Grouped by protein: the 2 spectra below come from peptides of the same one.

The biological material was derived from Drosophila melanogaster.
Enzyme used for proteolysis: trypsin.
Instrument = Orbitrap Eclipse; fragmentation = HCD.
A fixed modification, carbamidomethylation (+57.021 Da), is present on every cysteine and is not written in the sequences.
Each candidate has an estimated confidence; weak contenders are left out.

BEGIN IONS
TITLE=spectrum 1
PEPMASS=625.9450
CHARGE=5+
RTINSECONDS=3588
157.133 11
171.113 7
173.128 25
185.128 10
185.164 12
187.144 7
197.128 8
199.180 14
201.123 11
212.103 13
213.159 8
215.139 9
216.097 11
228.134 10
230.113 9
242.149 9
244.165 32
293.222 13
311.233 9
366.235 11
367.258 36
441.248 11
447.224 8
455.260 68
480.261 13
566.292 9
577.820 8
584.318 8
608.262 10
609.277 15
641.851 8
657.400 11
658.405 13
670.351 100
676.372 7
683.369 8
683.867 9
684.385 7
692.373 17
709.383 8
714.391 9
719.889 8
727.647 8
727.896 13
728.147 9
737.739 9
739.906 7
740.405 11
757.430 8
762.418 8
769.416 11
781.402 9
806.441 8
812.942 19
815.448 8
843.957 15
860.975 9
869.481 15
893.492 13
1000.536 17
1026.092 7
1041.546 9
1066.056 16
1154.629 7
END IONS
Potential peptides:
1. TQNAHTKFILQTLQLKLACFVSQPNPK	99%
Matched peaks: int LA-CO = 157.133; int LA = 185.128; int TL-CO = 187.144; int TL-H2O = 197.128; b2-H2O = 212.103; int TL = 215.139; int SQ = 216.097; y4^2 = 228.134; b2 = 230.113; int LQ = 242.149; y2 = 244.165; y4 = 455.260; y5-NH3 = 566.292; b10^2 = 577.820; b11^2 = 641.851; y6 = 670.351; b12-H2O^2 = 683.369; b12-H2O^2+i = 683.867; b12^2 = 692.373; b13-H2O^2 = 739.906; b13-NH3^2 = 740.405; y7 = 769.416; y14-H2O^2 = 806.441; b14^2 = 812.942; y14^2 = 815.448; b15-NH3^2 = 860.975; b15^2 = 869.481; b9 = 1041.546; b10 = 1154.629

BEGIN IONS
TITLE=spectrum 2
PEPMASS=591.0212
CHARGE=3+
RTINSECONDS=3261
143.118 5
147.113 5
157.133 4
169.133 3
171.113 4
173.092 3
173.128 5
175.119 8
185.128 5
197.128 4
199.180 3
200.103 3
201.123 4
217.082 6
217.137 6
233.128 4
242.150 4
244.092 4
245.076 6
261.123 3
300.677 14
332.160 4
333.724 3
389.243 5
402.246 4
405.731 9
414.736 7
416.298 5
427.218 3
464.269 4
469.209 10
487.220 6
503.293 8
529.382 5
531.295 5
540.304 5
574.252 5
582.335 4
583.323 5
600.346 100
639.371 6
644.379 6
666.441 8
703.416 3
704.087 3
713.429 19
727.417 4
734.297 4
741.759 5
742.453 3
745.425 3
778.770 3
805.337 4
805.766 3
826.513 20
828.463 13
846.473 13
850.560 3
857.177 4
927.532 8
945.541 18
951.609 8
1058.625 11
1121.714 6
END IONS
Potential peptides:
1. KVMATITTVLLPTLNR	99%
Matched peaks: int AT = 173.092; int TV-CO = 173.128; y1 = 175.119; int TV = 201.123; y5^2 = 300.677; y3 = 402.246; b8-H2O^2 = 414.736; b9-H2O^2 = 464.269; y4 = 503.293; b5 = 531.295; y5-H2O = 582.335; y5-NH3 = 583.323; y5 = 600.346; b6 = 644.379; y6 = 713.429; b7-H2O = 727.417; b7 = 745.425; y7 = 826.513; b8-H2O = 828.463; b8 = 846.473; b9-H2O = 927.532; b9 = 945.541; b10 = 1058.625

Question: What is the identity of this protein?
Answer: Uncharacterized protein (Dmel\CG4554, Q9W246).